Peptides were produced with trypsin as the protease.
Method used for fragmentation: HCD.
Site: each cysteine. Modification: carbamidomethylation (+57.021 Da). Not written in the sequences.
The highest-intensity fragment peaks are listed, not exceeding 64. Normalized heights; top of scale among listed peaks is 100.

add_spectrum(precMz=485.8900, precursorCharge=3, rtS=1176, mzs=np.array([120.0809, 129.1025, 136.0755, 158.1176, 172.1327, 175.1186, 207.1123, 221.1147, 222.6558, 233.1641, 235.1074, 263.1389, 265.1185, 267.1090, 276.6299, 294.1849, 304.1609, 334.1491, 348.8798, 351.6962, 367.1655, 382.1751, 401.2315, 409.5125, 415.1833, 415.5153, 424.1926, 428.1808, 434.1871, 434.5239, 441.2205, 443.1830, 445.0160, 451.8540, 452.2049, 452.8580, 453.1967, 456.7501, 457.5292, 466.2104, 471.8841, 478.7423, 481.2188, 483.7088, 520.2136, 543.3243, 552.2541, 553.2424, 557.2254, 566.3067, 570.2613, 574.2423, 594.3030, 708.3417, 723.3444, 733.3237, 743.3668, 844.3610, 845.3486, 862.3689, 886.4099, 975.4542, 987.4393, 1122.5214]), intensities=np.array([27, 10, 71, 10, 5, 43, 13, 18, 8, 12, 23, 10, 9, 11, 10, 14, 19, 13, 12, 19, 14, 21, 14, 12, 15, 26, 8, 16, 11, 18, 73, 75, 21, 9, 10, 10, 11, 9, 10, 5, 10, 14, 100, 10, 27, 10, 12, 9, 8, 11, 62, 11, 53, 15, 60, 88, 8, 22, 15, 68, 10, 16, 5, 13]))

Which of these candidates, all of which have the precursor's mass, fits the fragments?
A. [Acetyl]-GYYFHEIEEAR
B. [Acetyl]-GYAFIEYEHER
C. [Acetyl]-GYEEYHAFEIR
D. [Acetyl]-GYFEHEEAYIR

B, which is [Acetyl]-GYAFIEYEHER.

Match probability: 0.99
Fragment assignments: immonium F = 120.0809; immonium Y = 136.0755; y(1) = 175.1186; y(3) 2+ = 221.1147; a(2) = 235.1074; int EH = 267.1090; y(4)-H2O 2+ = 276.6299; y(2) = 304.1609; y(5) 2+ = 367.1655; int YAF = 382.1751; y(3)-NH3 = 424.1926; y(3) = 441.2205; y(4)-H2O = 552.2541; y(4)-NH3 = 553.2424; y(4) = 570.2613; b(5) = 594.3030; b(6) = 723.3444; y(5) = 733.3237; y(6)-H2O = 844.3610; y(6)-NH3 = 845.3486; y(6) = 862.3689; b(7) = 886.4099; y(7) = 975.4542; y(8) = 1122.5214